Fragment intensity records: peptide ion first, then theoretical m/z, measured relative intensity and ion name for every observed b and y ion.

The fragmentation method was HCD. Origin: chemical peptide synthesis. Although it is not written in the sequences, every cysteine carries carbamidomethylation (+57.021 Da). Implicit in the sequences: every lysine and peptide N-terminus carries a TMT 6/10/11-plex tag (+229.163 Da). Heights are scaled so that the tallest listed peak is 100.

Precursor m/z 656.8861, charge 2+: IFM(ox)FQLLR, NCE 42
175.119 100 y1
288.203 11 y2
343.254 77 b1
401.287 8 y3
490.323 38 b2
529.346 5 y4
637.358 20 b3
676.414 20 y5
912.485 10 b5

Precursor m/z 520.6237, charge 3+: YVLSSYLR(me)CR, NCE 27
175.119 51 y1
335.150 37 y2
391.211 18 y5++
393.234 24 b1
492.302 100 b2
534.785 20 y8++
584.319 55 y9++
605.386 52 b3
613.361 27 b8++
692.418 35 b4
693.376 54 b9++
779.450 40 b5
942.513 29 b6

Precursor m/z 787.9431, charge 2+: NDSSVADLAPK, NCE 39
344.213 11 b1
376.276 15 y1
459.240 31 b2
473.328 100 y2
544.366 14 y3
546.272 9 b3
633.304 17 b4
657.450 14 y4
732.373 12 b5
772.477 4 y5
803.410 7 b6
843.514 5 y6
918.437 42 b7
942.582 1 y7
1031.521 12 b8
1102.558 11 b9
1116.646 2 y9

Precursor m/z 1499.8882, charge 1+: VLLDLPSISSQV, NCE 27
329.239 8 b1
442.323 11 b2
533.293 1 y5
555.407 18 b3
670.434 84 b4
717.378 30 y7
783.518 100 b5
830.462 9 y8
880.570 6 b6
945.489 1 y9
967.603 15 b7
1058.573 2 y10
1080.687 36 b8
1167.719 16 b9
1171.657 3 y11
1254.751 7 b10
1382.809 15 b11

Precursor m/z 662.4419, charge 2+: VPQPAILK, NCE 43
329.239 100 b1
376.276 66 y1
385.771 3 y5++
426.291 6 b2
489.360 66 y2
554.350 15 b3
602.444 27 y3
651.403 1 b4
673.481 13 y4
722.440 6 b5
770.534 78 y5
835.524 2 b6
898.592 2 y6
948.608 1 b7
995.645 19 y7

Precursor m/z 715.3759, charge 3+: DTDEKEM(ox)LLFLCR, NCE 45
175.119 85 y1
335.150 20 y2
345.197 63 b1
446.245 15 b2
448.234 16 y3
524.290 38 b5++
561.272 100 b3
588.811 68 b6++
595.302 21 y4
662.329 20 b7++
690.314 32 b4
708.386 20 y5
718.871 4 b8++
821.470 14 y6
905.489 9 b11++

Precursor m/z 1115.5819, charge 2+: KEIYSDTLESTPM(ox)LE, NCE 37
148.060 12 y1
261.145 24 y2
408.180 21 y3
505.233 100 y4
587.428 70 b1
606.280 10 y5
648.366 58 b7++
704.908 29 b8++
716.471 78 b2
769.429 27 b9++
812.945 12 b10++
829.555 56 b3
992.618 17 b4
1079.650 9 b5
1194.677 56 b6
1295.725 11 b7

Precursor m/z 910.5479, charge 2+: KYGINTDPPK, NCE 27
376.276 11 y1
473.328 2 y2
570.381 100 y3
587.428 3 b1
625.861 3 b7++
750.491 1 b2
920.597 1 b4
1233.668 1 y9
1250.714 61 b7